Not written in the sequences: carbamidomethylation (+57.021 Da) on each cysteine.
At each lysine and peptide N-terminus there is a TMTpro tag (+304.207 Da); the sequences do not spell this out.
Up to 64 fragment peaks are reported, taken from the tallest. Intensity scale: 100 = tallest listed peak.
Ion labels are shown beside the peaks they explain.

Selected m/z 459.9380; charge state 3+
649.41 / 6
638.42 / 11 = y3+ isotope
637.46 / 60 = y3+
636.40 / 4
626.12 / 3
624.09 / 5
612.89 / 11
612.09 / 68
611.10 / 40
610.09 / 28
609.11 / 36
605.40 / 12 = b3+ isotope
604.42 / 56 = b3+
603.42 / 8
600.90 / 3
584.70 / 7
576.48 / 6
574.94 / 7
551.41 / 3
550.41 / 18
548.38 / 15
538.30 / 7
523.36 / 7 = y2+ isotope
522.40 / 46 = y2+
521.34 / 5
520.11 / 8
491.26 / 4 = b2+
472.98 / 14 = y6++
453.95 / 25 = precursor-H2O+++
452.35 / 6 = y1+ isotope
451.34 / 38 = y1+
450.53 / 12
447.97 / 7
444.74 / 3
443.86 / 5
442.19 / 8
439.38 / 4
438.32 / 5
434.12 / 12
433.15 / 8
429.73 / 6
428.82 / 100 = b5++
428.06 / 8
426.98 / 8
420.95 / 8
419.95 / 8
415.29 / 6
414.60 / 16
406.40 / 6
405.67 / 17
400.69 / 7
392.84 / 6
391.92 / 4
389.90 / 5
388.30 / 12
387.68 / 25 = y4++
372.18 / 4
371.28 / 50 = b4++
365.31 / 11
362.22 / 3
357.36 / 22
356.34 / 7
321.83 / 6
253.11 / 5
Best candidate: EGLHN(+0.98)AK
Confidence in the match: very strong
Molecular formula: C48[13C]14H102N12[15N]4O18 | Error: +0.9 ppm | Matched intensity: 46% | Bonds covered: 6 of 6 | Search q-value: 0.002 | Protein's organism: Homo sapiens | Residues the ladder does not order: none

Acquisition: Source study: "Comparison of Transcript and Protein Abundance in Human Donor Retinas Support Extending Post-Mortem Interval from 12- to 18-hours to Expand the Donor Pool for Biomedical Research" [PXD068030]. This one is from Homo sapiens. The sample: material: retina (macular punch inferior to fovea); mixed in multiplex: post-mortem interval 12 h and 18 h, 7 donors; fraction: high pH fraction 22% acetonitrile. The proteins had been digested by trypsin. Tandem mass spectra were obtained on Orbitrap Eclipse by means of CID fragmentation. Low-resolution MS/MS; allow 0.5 m/z on fragment masses.